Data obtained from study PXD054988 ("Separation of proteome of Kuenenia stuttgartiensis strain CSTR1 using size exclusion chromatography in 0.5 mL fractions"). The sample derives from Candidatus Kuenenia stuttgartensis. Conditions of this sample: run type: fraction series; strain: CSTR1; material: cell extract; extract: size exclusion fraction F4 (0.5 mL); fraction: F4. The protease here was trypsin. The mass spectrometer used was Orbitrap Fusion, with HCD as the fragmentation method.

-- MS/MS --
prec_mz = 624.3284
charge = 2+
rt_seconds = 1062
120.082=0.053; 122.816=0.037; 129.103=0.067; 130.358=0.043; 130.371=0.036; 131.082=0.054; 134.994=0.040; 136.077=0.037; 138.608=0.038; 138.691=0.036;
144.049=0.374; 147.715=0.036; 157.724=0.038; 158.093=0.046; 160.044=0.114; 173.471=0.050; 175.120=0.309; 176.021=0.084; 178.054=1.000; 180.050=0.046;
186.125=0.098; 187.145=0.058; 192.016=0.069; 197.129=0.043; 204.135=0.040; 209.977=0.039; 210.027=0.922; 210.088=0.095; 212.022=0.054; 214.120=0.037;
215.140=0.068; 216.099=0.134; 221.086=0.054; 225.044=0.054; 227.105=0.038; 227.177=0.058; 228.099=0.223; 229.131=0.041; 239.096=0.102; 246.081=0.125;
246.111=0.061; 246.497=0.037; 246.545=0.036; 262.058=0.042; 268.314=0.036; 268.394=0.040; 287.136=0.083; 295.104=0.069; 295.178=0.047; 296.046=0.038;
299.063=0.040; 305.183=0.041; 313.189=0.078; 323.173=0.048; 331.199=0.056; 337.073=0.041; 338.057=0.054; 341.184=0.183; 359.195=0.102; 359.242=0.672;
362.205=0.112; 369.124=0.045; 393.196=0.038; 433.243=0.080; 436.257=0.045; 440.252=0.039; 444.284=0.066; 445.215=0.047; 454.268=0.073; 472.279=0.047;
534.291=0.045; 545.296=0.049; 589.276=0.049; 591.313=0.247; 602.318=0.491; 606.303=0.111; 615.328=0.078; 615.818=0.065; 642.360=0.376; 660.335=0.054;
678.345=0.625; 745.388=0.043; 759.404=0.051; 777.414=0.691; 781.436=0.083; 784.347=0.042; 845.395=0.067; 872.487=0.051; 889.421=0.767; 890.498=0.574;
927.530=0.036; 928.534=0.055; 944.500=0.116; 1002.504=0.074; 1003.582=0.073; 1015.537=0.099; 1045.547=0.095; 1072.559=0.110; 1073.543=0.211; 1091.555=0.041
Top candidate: (cam)-TGAYRPADLAR
Est. probability: 0.55
Close rivals: nothing close
Neutral mass: 1246.642 Da
Identified fragments:
131.082	a1
136.077	Y immonium
158.093	y1-17
175.120	y1
216.099	b2
229.131	y2-17
287.136	b3
359.242	y3
445.215	b8^2
545.296	y10^2
589.276	b5-17
606.303	b5
615.328	parent-18^2
615.818	parent-17^2
642.360	y6
781.436	y7-17
889.421	b8
944.500	y8-17
1002.504	b9
1015.537	y9-17
1045.547	a10
1072.559	y10-17
1073.543	b10